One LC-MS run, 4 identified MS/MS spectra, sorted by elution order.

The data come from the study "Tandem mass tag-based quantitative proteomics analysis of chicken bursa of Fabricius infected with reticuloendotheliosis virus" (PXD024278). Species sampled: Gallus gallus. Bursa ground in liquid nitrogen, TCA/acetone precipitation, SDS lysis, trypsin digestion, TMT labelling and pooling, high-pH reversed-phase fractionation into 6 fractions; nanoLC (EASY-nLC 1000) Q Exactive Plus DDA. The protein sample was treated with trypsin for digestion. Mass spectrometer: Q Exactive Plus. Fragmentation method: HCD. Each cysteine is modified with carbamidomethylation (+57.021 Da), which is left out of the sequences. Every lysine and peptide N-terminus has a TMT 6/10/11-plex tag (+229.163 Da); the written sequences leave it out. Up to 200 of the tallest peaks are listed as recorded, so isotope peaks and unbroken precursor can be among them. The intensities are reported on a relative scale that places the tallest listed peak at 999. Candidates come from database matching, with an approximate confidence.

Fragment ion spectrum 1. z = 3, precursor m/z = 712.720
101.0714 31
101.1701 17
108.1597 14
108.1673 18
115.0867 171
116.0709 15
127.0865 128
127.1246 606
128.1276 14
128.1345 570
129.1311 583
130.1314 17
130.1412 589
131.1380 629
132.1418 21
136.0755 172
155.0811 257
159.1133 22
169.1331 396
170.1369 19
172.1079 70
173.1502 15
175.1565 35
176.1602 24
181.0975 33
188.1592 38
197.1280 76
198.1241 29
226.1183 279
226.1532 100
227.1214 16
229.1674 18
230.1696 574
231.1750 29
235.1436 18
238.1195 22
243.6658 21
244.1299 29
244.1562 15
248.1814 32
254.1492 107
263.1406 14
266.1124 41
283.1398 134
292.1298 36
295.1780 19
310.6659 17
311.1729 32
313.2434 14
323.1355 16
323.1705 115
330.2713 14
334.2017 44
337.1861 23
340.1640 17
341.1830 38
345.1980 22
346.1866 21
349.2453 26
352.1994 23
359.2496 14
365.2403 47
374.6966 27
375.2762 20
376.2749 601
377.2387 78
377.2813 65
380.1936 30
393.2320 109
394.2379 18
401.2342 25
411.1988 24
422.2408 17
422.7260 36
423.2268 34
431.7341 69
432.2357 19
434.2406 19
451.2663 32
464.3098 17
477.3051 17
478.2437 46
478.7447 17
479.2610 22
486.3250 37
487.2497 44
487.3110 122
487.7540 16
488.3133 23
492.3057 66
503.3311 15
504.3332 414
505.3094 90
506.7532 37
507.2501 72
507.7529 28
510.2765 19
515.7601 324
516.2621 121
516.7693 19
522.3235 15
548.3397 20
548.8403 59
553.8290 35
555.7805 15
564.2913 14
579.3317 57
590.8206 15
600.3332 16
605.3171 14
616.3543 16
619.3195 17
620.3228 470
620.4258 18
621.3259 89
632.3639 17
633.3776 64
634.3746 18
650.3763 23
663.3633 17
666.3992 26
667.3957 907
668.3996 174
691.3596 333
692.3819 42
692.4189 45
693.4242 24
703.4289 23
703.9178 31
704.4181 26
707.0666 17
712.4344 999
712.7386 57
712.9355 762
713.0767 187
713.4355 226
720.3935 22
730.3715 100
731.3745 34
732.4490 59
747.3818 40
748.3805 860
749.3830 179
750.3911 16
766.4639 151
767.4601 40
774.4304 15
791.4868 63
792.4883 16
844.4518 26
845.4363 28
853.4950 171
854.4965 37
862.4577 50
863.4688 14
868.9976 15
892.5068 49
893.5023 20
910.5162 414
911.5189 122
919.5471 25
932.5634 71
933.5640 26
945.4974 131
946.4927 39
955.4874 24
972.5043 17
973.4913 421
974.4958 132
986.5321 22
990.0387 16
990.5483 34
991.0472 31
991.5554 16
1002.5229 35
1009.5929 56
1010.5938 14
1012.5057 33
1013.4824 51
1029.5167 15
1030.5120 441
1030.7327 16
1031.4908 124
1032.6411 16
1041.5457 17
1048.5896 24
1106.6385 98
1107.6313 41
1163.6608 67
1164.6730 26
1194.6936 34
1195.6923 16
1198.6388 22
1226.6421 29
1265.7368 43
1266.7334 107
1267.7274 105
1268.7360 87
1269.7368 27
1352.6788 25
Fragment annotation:
376.2749 → y1 +K
504.3332 → y2 +Q
667.3957 → y3 +Y
334.2017 → y3²⁺
766.4639 → y4 +V
853.4950 → y5 +S
910.5162 → y6 +G
1009.5929 → y7 +V
1106.6385 → y8 +P
1163.6608 → y9 +G
377.2387 → b1 +F
620.3228 → b3 +QD
691.3596 → b4 +A
748.3805 → b5 +G
845.4363 → b6 +P
973.4913 → b7 +Q
1030.5120 → b8 +G
1226.6421 → b10 +PV
359.2496 → y1-NH3
486.3250 → y2-H2O
487.3110 → y2-NH3
244.1562 → y2-NH3²⁺
650.3763 → y3-NH3
892.5068 → y6-H2O
730.3715 → b5-H2O
955.4874 → b7-H2O
1012.5057 → b8-H2O
1013.4824 → b8-NH3
1352.6788 → b12-H2O
349.2453 → a1
477.3051 → a2
663.3633 → a4
945.4974 → a7
1002.5229 → a8
1198.6388 → a10
127.0865 → int GP-CO
155.0811 → int GP
169.1331 → int PV-CO
197.1280 → int PV
198.1241 → int PQ-CO
226.1183 → int PQ
235.1436 → int VY-CO
244.1299 → int VGS
254.1492 → int GPV
263.1406 → int VY
283.1398 → int GPQ
292.1298 → int YQ
311.1729 → int GPVG
341.1830 → int PVGS
380.1936 → int PQGP
479.2610 → int PQGPV
101.0714 → imm. Q
136.0755 → imm. Y
230.1696 → intact tag
127.1246 → reporter
128.1276 → reporter
128.1345 → reporter
129.1311 → reporter
130.1314 → reporter
130.1412 → reporter
131.1380 → reporter
132.1418 → reporter iso1
170.1369 → int PV-CO iso1
227.1214 → int PQ iso1
231.1750 → intact tag iso1
377.2813 → y1 iso1
488.3133 → y2-NH3 iso1
621.3259 → b3 iso1
668.3996 → y3 iso1
731.3745 → b5-H2O iso1
749.3830 → b5 iso1
750.3911 → b5 iso2
854.4965 → y5 iso1
893.5023 → y6-H2O iso1
911.5189 → y6 iso1
946.4927 → a7 iso1
974.4958 → b7 iso1
1010.5938 → y7 iso1
1164.6730 → y9 iso1
Best hit: FQDAGPQGPVGSVYQK 0.99
PTMs: only the fixed ones

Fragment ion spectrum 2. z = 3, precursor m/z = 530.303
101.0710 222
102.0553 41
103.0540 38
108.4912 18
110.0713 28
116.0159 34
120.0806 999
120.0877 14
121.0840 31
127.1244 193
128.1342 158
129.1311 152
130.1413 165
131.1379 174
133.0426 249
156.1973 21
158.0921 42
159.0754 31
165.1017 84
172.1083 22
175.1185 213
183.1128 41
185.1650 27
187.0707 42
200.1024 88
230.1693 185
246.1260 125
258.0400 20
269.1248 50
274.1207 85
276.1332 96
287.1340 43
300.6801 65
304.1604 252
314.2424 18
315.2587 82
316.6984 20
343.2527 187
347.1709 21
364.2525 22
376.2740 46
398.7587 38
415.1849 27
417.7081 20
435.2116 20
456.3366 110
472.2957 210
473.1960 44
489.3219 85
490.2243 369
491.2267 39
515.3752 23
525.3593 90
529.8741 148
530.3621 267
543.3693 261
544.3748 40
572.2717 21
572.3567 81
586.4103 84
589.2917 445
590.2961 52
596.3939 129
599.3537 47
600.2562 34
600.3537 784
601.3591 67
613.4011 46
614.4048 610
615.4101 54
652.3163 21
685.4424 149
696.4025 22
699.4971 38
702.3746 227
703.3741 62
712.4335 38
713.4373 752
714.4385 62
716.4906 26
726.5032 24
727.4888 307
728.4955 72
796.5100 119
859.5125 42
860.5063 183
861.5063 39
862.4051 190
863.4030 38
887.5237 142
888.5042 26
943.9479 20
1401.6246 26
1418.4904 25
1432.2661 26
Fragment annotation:
175.1185 → y1 +R
304.1604 → y2 +E
490.2243 → y4 +GE
589.2917 → y5 +V
702.3746 → y6 +I
862.4051 → y7 +C
343.2527 → b1 +I
456.3366 → b2 +L
543.3693 → b3 +S
614.4048 → b4 +A
727.4888 → b5 +I
887.5237 → b6 +C
158.0921 → y1-NH3
287.1340 → y2-NH3
473.1960 → y4-NH3
525.3593 → b3-H2O
596.3939 → b4-H2O
315.2587 → a1
515.3752 → a3
586.4103 → a4
699.4971 → a5
102.0553 → imm. E
133.0426 → imm. C(cam)
230.1693 → intact tag
127.1244 → reporter
128.1342 → reporter
129.1311 → reporter
130.1413 → reporter
131.1379 → reporter
491.2267 → y4 iso1
544.3748 → b3 iso1
590.2961 → y5 iso1
615.4101 → b4 iso1
703.3741 → y6 iso1
728.4955 → b5 iso1
863.4030 → y7 iso1
Best hit: ILSAICIVGEER 0.99
PTMs: only the fixed ones

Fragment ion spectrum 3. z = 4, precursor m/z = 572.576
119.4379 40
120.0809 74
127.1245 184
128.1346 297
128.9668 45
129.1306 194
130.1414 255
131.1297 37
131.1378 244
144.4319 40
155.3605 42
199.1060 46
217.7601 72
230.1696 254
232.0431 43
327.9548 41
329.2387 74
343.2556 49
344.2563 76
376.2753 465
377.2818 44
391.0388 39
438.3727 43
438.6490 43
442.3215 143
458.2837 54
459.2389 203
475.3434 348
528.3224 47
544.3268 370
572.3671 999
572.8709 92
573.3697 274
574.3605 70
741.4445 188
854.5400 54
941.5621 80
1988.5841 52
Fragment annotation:
376.2753 → y1 +K
475.3434 → y2 +V
329.2387 → b1 +V
442.3215 → b2 +L
741.4445 → b5 +MPA
854.5400 → b6 +L
941.5621 → b7 +S
199.1060 → int PT
230.1696 → intact tag
127.1245 → reporter
128.1346 → reporter
129.1306 → reporter
130.1414 → reporter
131.1378 → reporter
377.2818 → y1 iso1
Best hit: VLMPALSPTMEEGNIVK 0.90
PTMs: only the fixed ones

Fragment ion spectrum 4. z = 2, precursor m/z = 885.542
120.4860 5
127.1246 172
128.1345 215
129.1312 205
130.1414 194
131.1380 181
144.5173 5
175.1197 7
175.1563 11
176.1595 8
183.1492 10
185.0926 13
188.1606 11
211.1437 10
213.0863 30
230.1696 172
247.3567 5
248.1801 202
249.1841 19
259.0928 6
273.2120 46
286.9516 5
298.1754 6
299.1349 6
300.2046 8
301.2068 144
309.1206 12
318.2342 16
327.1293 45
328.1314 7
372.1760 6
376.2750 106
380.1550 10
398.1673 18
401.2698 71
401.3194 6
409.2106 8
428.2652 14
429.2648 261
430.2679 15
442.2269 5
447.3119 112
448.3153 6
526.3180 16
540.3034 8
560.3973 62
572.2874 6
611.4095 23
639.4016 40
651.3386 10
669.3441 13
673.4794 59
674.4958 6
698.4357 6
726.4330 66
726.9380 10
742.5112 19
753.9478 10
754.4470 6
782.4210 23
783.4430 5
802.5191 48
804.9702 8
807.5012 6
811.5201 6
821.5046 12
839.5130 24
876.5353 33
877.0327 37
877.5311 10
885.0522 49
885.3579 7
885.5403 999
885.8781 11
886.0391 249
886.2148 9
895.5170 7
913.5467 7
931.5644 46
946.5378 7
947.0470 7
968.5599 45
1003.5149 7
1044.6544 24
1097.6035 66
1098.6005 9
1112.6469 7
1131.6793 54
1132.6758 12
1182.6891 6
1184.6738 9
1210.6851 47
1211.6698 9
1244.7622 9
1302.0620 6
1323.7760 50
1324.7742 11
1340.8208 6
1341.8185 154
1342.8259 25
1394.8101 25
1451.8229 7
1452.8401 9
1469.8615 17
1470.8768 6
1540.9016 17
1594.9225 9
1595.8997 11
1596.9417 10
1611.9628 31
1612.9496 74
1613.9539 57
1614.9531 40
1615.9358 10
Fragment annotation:
376.2750 → y1 +K
447.3119 → y2 +A
560.3973 → y3 +L
673.4794 → y4 +L
802.5191 → y5 +E
931.5644 → y6 +E
1044.6544 → y7 +L
1131.6793 → y8 +S
1244.7622 → y9 +L
1341.8185 → y10 +P
301.2068 → b1 +A
429.2648 → b2 +Q
526.3180 → b3 +P
639.4016 → b4 +L
726.4330 → b5 +S
839.5130 → b6 +L
968.5599 → b7 +E
1097.6035 → b8 +E
1210.6851 → b9 +L
1323.7760 → b10 +L
1394.8101 → b11 +A
913.5467 → y6-H2O
1452.8401 → y11-NH3
821.5046 → b6-H2O
273.2120 → a1
401.2698 → a2
611.4095 → a4
698.4357 → a5
811.5201 → a6
1182.6891 → a9
876.5353 → precursor-H2O²⁺
885.5403 → precursor²⁺
183.1492 → int PL-CO
211.1437 → int PL
259.0928 → int EE
298.1754 → int PLS
372.1760 → int LEE
540.3034 → int PLSLE
669.3441 → int PLSLEE
230.1696 → intact tag
127.1246 → reporter
128.1345 → reporter
129.1312 → reporter
130.1414 → reporter
131.1380 → reporter
430.2679 → b2 iso1
448.3153 → y2 iso1
877.0327 → precursor-H2O²⁺ iso1
877.5311 → precursor-H2O²⁺ iso2
886.0391 → precursor²⁺ iso1
1098.6005 → b8 iso1
1132.6758 → y8 iso1
1324.7742 → b10 iso1
1342.8259 → y10 iso1
Best hit: AQPLSLEELLAK 0.99
PTMs: only the fixed ones